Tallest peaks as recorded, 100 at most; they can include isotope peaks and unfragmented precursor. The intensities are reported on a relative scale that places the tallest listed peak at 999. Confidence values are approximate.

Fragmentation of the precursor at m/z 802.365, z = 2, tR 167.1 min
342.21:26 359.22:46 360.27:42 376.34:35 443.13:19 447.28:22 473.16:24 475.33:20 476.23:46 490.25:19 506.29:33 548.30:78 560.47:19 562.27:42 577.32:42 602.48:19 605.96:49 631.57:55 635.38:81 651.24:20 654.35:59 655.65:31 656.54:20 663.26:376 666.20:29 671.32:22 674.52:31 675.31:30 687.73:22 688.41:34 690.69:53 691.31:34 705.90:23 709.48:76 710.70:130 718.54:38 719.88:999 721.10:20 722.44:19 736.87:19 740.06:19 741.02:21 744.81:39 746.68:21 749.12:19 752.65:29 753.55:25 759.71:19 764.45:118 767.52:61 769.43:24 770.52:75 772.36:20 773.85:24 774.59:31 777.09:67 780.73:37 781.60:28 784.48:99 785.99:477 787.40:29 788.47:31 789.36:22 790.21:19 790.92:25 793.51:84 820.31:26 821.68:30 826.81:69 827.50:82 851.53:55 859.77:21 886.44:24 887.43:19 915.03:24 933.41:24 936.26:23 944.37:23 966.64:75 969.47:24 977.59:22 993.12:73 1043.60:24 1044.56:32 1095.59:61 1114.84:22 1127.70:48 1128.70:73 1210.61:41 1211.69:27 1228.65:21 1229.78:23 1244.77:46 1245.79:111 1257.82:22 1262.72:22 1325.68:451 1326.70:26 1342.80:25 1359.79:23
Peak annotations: 969.47 (y_8), 635.38 (b_3 +(+229.16)-YLE), 764.45 (b_4 +E), 851.53 (b_5 +S), 966.64 (b_6 +D), 1095.59 (b_7 +E), 1210.61 (b_8 +D), 1325.68 (b_9 +D), 793.51 (precursor-H2O 2+), 1326.70 (b_9 isotope)
Sequence: (+229.16)-YLEESDEDDLF
How sure: 90%
Chemical formula: C68[13C]4H103N12[15N]O28 | Theoretical neutral mass: 1602.7140 Da | Matched intensity: 17% | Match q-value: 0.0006 | Protein: DNA topoisomerase 2-alpha (TOP2A, P11388) | Position in protein: 1521-1531 | Species: Homo sapiens | Residues the ladder does not order: Y1-E3, L10-F11

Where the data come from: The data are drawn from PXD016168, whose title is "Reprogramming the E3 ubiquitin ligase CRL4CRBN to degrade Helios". Sample from Homo sapiens. The sample: run type: fraction series; strain: Jurkat; material: cells; health: T-cell acute lymphoblastic leukemia cell line; time: 4 hours; tmt channels: vehicle (DMSO) x3, ALV1 1 µM, ALV2 1 µM; fraction: 13. Enzyme: trypsin. Fragmentation was carried out by CID, with Orbitrap Fusion Lumos as the instrument. Fragment m/z values are accurate only to about 0.5.